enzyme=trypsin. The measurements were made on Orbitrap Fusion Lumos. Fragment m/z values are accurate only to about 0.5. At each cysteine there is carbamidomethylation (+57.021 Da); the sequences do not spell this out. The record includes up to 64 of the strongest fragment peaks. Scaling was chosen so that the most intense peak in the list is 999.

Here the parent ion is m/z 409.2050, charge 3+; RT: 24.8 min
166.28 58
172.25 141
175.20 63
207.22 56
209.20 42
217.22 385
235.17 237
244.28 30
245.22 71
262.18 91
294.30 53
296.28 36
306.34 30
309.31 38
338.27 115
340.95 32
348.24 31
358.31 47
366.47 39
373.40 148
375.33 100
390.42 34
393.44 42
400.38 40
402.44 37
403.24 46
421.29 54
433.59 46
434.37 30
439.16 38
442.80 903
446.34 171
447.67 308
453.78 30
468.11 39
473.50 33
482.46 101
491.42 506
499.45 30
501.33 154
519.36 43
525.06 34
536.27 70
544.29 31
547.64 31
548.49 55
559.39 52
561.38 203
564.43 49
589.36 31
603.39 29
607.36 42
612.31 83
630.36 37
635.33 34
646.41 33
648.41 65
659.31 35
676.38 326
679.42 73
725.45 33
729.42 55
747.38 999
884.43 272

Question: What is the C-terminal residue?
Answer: It is arginine (R).

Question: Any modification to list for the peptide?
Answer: None to report.

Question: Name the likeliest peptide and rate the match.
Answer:
* MLPHADDAISR [confident, 99%]

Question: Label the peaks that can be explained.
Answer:
175.20,y1
217.22,a2
262.18,y2
358.31,y3-NH3
375.33,y3
442.80,y8++
446.34,y4
482.46,y9-H2O++
491.42,y9++
561.38,y5
676.38,y6
747.38,y7
884.43,y8